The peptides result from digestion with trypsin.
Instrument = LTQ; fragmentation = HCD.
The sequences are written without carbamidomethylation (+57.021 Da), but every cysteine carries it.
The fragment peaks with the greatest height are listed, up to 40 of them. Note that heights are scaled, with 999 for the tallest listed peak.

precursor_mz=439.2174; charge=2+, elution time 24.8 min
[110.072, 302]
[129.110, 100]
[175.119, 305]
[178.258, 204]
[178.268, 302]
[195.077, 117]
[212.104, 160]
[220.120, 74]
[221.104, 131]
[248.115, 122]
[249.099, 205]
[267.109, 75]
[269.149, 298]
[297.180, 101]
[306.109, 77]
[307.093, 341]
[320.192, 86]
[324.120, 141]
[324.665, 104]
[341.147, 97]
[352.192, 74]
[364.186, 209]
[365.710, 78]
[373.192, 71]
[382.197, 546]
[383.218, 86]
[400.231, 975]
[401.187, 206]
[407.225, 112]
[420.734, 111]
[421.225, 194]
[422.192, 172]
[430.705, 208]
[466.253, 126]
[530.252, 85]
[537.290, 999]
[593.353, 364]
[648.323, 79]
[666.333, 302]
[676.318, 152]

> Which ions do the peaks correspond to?
  175.119 y1
  400.231 y3
  537.290 y4
  269.149 y4++
  666.333 y5
  382.197 y6++
  212.104 b2
  341.147 b3
  648.323 y5-H2O
  324.665 y5-H2O++
  373.192 y6-H2O++
  195.077 b2-NH3
  324.120 b3-NH3
  430.705 precursor-NH3++
  249.099 int EH-H2O
  267.109 int EH
  110.072 imm(H)

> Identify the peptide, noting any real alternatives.
NPEHPQR [confident]

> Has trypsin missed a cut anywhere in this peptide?
None present.

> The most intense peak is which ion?
mz=537.290; ion=y4; description=the last 4 residues (HPQR), charge 1+

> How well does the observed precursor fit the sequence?
The m/z should be 439.2174 in theory, so the error is 0.0 ppm.